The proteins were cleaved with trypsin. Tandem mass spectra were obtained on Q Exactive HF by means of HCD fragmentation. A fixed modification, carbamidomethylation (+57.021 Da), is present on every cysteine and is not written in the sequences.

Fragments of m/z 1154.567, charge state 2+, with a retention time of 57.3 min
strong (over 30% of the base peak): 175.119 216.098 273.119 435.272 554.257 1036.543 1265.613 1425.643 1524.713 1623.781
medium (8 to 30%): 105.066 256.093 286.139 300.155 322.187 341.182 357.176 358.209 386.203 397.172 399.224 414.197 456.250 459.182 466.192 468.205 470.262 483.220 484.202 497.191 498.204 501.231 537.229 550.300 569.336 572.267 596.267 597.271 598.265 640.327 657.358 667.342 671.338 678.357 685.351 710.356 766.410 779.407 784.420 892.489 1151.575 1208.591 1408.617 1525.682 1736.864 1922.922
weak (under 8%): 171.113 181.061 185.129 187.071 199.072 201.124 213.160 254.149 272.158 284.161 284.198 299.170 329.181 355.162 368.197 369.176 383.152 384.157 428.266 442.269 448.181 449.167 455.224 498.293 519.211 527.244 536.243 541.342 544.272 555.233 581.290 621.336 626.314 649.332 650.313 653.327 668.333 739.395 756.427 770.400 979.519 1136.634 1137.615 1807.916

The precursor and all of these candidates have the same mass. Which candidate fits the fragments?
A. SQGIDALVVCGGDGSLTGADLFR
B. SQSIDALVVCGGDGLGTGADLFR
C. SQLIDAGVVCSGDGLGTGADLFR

The answer is A. Ion matches (b and y): 26 for A, 8 for B and 16 for C.

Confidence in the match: 99%
Labelled peaks: 171.113 GI internal | 175.119 y1 | 185.129 AL internal | 187.071 DA internal | 199.072 b2-NH3 | 201.124 SL internal | 213.160 LV internal | 216.098 b2 | 254.149 LTG-H2O internal | 256.093 b3-NH3 | 272.158 LTG internal | 273.119 b3 | 284.198 ALV internal | 286.139 GID internal | 299.170 QGI internal | 300.155 IDA internal | 322.187 y2 | 357.176 GIDA internal | 358.209 a4 | 368.197 b4-H2O | 369.176 b4-NH3 | 386.203 b4 | 399.224 DALV internal | 414.197 QGID internal | 435.272 y3 | 483.220 b5-H2O | 484.202 b5-NH3 | 501.231 b5 | 544.272 a6 | 550.300 y4 | 554.257 b6-H2O | 572.267 b6 | 621.336 y5 | 657.358 a7 | 667.342 b7-H2O | 678.357 y6 | 685.351 b7 | 756.427 a8 | 766.410 b8-H2O | 779.407 y7 | 784.420 b8 | 892.489 y8 | 979.519 y9 | 1036.543 y10 | 1151.575 y11 | 1208.591 y12 | 1265.613 y13 | 1408.617 y14-NH3 | 1425.643 y14 | 1524.713 y15 | 1623.781 y16 | 1736.864 y17 | 1807.916 y18 | 1922.922 y19